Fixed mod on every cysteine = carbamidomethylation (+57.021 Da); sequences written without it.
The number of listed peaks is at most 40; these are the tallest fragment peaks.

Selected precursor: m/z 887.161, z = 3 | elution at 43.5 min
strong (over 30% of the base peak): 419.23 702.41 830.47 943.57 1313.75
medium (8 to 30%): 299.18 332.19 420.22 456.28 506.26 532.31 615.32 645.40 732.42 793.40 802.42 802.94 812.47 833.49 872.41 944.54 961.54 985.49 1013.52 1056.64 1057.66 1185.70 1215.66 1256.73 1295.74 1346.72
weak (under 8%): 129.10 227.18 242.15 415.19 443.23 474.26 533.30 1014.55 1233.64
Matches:
1. DKYVLLTGAGAGSIGAEILQGLISGGAK 99%
Elemental formula: C118H199N31O38
Calculated mass: 2658.4592 Da
Matched intensity: 76%
Cleavages seen: 16 of 27
Measured neutral mass: 2658.461 Da
Identified fragments:
ion	m/z
y8	702.41
y9	830.47
y10	943.57
y14	1313.75
y5	419.23
b17(2+)	802.42
y11	1056.64
y6	532.31
y12	1185.70
b9	961.54
b7	833.49
y13	1256.73
y4	332.19
y7	645.40
b6	732.42
y9-H2O	812.47
b4	506.26
b13-H2O	1215.66
y14-H2O	1295.74
b14	1346.72
b13	1233.64
int LL	227.18
int LQ	242.15

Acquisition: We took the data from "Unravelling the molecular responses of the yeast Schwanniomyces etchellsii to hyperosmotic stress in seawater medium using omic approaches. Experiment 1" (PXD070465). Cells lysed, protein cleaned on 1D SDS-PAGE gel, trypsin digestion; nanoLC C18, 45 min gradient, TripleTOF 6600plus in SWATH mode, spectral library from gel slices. Sample conditions: organism: Schwanniomyces etchellsii; strain: CECT 11406; material: yeast cells. Enzyme: trypsin. Recorded on TripleTOF 6600+.